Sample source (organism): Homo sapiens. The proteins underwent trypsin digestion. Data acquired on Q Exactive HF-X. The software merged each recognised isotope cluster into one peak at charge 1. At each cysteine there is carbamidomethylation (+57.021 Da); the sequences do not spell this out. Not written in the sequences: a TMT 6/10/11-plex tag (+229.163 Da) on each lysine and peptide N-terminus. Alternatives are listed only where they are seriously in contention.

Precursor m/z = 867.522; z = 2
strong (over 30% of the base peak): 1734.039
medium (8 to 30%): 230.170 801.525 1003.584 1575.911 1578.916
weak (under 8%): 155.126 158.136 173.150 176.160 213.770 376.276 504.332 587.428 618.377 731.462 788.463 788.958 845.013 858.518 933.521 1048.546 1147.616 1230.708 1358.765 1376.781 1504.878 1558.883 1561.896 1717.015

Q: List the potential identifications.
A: KVDSDLNQK [almost certain]

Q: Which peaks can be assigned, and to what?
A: whole tag 230.170, y1 376.276, y2 504.332, b1 587.428, y3 618.377, y4 731.462, b3 801.525, prec-H2O 2+ 858.518, y6 933.521, b5 1003.584, y7 1048.546, y8 1147.616, b7 1230.708, b8 1358.765, prec 1734.039